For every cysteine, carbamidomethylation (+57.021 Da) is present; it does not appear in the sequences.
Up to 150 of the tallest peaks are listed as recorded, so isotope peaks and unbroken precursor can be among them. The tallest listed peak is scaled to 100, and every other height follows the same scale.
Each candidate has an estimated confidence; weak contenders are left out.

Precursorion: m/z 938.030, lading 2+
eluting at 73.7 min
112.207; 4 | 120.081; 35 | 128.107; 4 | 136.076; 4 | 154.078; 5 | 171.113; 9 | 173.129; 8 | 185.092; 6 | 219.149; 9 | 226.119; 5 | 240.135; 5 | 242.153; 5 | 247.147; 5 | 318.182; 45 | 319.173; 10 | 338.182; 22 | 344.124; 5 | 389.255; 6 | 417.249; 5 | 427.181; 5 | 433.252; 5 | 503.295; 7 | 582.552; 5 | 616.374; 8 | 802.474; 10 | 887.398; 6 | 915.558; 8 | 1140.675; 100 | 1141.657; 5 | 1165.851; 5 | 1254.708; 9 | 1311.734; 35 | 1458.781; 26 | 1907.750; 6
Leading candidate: GIFVFGNPQLSVIALGSR, almost certain, 99%
Modifications: none
Calculated monoisotopic mass: 1874.0414 Da
Intensity explained: 73%
Bonds covered: 11 of 17
Organism: Homo sapiens
Neutral mass: 1874.045 Da
Identified fragments:
1140.675: y11
318.182: b3
120.081: imm(F)
1311.734: y13
1458.781: y14
319.173: y3
802.474: y8
1254.708: y12
171.113: b2
616.374: y6
915.558: y9
503.295: y5
389.255: a4
417.249: b4
226.119: internal-PQ

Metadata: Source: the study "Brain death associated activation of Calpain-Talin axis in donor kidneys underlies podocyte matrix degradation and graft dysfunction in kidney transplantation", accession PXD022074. Species of origin: Homo sapiens. Peptides were produced with trypsin as the protease. Measured on Q Exactive HF.